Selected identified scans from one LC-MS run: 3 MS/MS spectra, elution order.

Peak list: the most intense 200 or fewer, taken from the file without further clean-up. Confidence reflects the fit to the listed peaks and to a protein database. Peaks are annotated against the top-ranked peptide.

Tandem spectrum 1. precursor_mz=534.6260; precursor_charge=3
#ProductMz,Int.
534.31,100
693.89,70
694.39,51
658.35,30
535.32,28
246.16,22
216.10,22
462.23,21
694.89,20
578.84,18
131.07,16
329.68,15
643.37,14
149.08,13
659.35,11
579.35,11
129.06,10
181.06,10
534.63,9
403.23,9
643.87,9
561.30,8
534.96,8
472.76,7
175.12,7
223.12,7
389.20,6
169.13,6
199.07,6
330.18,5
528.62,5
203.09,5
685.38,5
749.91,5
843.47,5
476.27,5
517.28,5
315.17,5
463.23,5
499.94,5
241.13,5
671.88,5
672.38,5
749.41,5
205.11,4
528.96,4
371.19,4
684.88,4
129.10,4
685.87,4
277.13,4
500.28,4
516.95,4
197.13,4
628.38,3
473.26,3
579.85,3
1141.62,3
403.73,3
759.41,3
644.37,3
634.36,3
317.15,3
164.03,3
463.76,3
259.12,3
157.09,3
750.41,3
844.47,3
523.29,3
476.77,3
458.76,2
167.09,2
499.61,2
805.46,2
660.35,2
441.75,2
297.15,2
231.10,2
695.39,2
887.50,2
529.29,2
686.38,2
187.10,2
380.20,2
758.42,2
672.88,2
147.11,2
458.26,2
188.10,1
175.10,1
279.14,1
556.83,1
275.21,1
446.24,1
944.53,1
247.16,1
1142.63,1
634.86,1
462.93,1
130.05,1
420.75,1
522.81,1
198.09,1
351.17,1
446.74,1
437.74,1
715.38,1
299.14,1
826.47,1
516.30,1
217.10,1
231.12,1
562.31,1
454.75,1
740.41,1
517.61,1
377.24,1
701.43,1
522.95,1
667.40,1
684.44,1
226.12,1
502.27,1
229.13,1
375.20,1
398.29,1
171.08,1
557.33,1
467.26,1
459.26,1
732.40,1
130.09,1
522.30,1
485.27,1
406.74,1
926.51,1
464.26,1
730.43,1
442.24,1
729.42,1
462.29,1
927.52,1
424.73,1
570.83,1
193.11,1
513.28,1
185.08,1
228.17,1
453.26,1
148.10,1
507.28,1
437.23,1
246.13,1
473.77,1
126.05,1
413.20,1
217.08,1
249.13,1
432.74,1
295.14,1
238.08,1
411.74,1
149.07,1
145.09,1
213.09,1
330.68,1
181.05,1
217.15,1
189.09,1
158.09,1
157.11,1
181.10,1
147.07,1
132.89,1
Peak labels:
y(1)+ +R	175.12
y(2)+ +A	246.16
y(3)+ +E	375.20
y(3)++	188.10
y(4)+ +S	462.23
y(5)+ +V	561.30
y(6)+ +P	658.35
y(6)++	329.68
y(7)+ +T	759.41
y(7)++	380.20
y(8)+ +K	887.50
y(9)++ +R	522.30
y(10)++ +L	578.84
y(11)++ +E	643.37
y(12)++ +T	693.89
y(12)+++	462.93
b(2)+ +SQ	216.10
b(3)+ +T	317.15
b(6)+ +ELR	715.38
b(7)+ +K	843.47
b(8)+ +T	944.53
b(8)++	472.76
y(1)-H2O+	157.11
y(1)-NH3+	158.09
y(2)-NH3+	229.13
y(11)-H2O++	634.36
y(12)-H2O++	684.88
y(12)-NH3++	685.38
y(13)-NH3++	749.41
b(2)-H2O+	198.09
b(2)-NH3+	199.07
b(3)-H2O+	299.14
b(8)-H2O+	926.51
b(8)-H2O++	463.76
precursor-H2O+++	528.62
precursor+++	534.63
int. PV-CO	169.13
int. SE-CO	189.09
int. PV	197.13
int. TE-H2O	213.09
int. SE	217.08
int. TE	231.10
int. LRK	398.29
int. PVSE	413.20
b(2)+ M+1	217.10
y(2)+ M+1	247.16
y(6)++ M+1	330.18
y(6)++ M+2	330.68
y(4)+ M+1	463.23
b(8)-H2O++ M+1	464.26
b(8)++ M+1	473.26
b(8)++ M+2	473.77
precursor-H2O+++ M+1	528.96
precursor-H2O+++ M+2	529.29
precursor+++ M+1	534.96
y(10)++ M+1	579.35
y(10)++ M+2	579.85
y(11)++ M+1	643.87
y(11)++ M+2	644.37
y(6)+ M+1	659.35
y(6)+ M+2	660.35
y(12)-NH3++ M+1	685.87
y(12)-NH3++ M+2	686.38
y(12)++ M+1	694.39
y(12)++ M+2	694.89
y(12)++ M+3	695.39
y(13)-NH3++ M+1	749.91
y(13)-NH3++ M+2	750.41
b(7)+ M+1	844.47
b(8)-H2O+ M+1	927.52
Best hit: SQTELRKTPVSEAR 99%
Share of listed intensity explained: 57% | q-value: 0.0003

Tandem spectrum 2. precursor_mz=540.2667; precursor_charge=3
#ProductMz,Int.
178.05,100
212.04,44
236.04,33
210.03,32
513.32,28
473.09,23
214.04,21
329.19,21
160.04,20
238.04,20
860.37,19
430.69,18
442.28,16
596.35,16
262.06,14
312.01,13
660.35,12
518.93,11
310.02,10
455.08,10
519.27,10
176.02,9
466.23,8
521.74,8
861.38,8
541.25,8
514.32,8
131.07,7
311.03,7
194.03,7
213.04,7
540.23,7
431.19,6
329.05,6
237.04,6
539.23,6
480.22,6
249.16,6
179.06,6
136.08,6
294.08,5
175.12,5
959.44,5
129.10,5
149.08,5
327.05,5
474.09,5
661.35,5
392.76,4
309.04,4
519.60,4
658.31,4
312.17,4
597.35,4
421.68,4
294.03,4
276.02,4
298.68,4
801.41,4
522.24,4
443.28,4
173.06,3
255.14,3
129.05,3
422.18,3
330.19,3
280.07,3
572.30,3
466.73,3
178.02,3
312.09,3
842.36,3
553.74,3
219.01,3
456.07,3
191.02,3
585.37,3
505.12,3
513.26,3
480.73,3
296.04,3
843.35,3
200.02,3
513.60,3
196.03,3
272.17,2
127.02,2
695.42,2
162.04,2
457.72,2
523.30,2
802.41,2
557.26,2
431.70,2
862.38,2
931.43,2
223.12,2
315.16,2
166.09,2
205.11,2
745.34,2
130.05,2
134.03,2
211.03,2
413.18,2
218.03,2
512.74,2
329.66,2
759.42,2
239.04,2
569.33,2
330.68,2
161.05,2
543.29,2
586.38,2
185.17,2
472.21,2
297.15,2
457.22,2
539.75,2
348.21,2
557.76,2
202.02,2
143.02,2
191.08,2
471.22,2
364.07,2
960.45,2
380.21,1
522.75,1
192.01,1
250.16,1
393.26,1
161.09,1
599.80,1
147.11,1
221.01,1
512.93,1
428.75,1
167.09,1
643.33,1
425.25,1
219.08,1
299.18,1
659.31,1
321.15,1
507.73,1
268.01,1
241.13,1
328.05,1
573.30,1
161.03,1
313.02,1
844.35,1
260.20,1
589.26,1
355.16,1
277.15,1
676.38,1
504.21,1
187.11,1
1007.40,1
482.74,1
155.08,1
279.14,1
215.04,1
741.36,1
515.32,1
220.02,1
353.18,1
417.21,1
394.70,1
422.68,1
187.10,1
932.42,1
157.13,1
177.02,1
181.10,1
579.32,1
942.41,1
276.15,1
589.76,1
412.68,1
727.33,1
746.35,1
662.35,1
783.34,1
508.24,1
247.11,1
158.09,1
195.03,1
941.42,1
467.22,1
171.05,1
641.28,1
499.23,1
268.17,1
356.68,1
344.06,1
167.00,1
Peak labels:
y(1)+ +R	175.12
y(2)+ +P	272.17
y(3)+ +G	329.19
y(4)+ +L	442.28
y(5)+ +A	513.32
y(6)+ +M(ox)	660.35
y(6)++	330.68
y(7)+ +V	759.42
y(7)++	380.21
b(4)+	543.29
b(5)+ +D	658.31
b(5)++	329.66
b(6)+ +S	745.34
b(7)+ +D	860.37
b(7)++	430.69
b(8)+ +V	959.44
b(8)++	480.22
b(9)++ +M(ox)	553.74
b(10)++ +A	589.26
y(1)-NH3+	158.09
y(2)-NH3+	255.14
y(3)-NH3+	312.17
y(4)-NH3+	425.25
y(6)-CH4SO+	596.35
y(6)-CH4SO++	298.68
y(7)-CH4SO+	695.42
y(7)-CH4SO++	348.21
b(2)-NH3+	268.17
b(5)-NH3+	641.28
b(5)-NH3++	321.15
b(6)-H2O+	727.33
b(7)-H2O+	842.36
b(7)-NH3+	843.35
b(7)-H2O++	421.68
b(8)-NH3+	942.41
b(8)-H2O++	471.22
precursor-CH4SO+++	518.93
y(6)-CH4SO++ M+1	299.18
y(3)+ M+1	330.19
b(7)-H2O++ M+1	422.18
b(7)++ M+1	431.19
b(7)++ M+2	431.70
y(4)+ M+1	443.28
b(8)++ M+1	480.73
y(5)+ M+1	514.32
y(5)+ M+2	515.32
precursor-CH4SO+++ M+1	519.27
precursor-CH4SO+++ M+2	519.60
b(10)++ M+1	589.76
y(6)-CH4SO+ M+1	597.35
b(5)+ M+1	659.31
y(6)+ M+1	661.35
b(6)+ M+1	746.35
b(7)-NH3+ M+1	844.35
b(7)+ M+1	861.38
b(7)+ M+2	862.38
b(8)+ M+1	960.45
Best hit: KREEDSDVM(ox)ALGPR 99%
Share of listed intensity explained: 30% | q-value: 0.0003

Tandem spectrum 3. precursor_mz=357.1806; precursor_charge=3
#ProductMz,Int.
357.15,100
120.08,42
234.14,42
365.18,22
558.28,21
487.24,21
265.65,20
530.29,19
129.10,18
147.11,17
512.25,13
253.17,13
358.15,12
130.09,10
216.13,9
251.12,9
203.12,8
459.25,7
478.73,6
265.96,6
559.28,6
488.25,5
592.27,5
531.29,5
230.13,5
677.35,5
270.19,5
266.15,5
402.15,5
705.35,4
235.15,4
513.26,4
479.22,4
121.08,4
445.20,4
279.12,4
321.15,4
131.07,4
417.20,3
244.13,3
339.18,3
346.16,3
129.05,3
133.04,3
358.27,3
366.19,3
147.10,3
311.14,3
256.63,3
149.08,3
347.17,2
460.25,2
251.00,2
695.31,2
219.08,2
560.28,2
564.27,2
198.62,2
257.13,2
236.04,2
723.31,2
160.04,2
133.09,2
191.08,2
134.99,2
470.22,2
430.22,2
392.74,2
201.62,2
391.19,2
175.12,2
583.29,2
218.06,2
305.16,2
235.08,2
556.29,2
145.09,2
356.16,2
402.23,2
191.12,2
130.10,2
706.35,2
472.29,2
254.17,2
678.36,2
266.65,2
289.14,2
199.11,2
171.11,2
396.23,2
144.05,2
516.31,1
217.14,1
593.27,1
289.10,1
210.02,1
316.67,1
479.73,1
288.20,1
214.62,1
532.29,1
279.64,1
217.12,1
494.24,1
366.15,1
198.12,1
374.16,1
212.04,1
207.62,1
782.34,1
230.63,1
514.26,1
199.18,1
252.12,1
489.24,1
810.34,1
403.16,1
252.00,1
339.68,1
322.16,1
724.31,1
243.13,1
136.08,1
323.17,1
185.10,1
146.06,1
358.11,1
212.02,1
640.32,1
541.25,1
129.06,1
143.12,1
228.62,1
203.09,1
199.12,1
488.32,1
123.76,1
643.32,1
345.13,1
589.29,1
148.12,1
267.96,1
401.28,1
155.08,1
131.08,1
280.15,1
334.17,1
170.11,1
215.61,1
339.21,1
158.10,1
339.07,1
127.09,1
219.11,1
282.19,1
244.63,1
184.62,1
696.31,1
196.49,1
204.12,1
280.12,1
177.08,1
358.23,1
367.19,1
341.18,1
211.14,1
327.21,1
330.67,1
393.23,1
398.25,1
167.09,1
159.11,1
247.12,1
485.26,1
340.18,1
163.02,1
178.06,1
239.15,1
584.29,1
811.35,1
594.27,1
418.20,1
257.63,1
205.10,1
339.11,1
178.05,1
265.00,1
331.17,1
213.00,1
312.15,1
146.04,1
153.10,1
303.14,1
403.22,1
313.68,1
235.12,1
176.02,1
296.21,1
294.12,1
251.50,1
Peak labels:
y(1)+ +K	147.11
y(2)+ +S	234.14
y(3)+ +M	365.18
y(4)+ +F	512.25
y(4)++	256.63
y(5)+ +A	583.29
y(8)++ +RC(cam)G	478.73
b(2)+ +IR	270.19
b(3)+ +C(cam)	430.22
b(3)++	215.61
b(4)+ +G	487.24
b(4)++	244.13
b(5)+ +A	558.28
b(5)++	279.64
b(6)+ +F	705.35
y(1)-H2O+	129.10
y(1)-NH3+	130.09
y(2)-H2O+	216.13
y(2)-NH3+	217.12
y(3)-H2O+	347.17
y(4)-H2O+	494.24
b(2)-NH3+	253.17
b(2)-NH3++	127.09
b(4)-NH3+	470.22
b(5)-NH3+	541.25
a(3)+	402.23
a(4)+	459.25
a(5)+	530.29
a(6)+	677.35
int. GA	129.06
int. MS-CO	191.08
int. AF-CO	191.12
int. C(cam)G	218.06
int. MS	219.08
int. AF	219.11
int. FM-CO	251.12
int. FM	279.12
int. C(cam)GA	289.10
int. FMS	366.15
int. RC(cam)G	374.16
int. RC(cam)GA	445.20
F immonium	120.08
C(cam) immonium	133.04
F immonium M+1	121.08
y(1)-H2O+ M+1	130.10
y(1)+ M+1	148.12
y(2)-H2O+ M+1	217.14
y(2)+ M+1	235.15
b(4)++ M+1	244.63
int. FM-CO M+1	252.12
b(2)-NH3+ M+1	254.17
int. FM M+1	280.12
b(5)++ M+1	280.15
y(3)+ M+1	366.19
a(4)+ M+1	460.25
y(8)++ M+1	479.22
y(8)++ M+2	479.73
b(4)+ M+1	488.25
y(4)+ M+1	513.26
y(4)+ M+2	514.26
a(5)+ M+1	531.29
a(5)+ M+2	532.29
b(5)+ M+1	559.28
y(5)+ M+1	584.29
a(6)+ M+1	678.36
b(6)+ M+1	706.35
Best hit: IRC(cam)GAFMSK 99%
Share of listed intensity explained: 55% | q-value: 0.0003

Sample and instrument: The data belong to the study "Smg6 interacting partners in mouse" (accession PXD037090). The analysed material came from Mus musculus. Conditions of this sample: material: testis lysate; treatment: immunoprecipitation with anti-SMG7. The enzyme used for digestion was trypsin. Setup: LTQ Orbitrap Elite, HCD.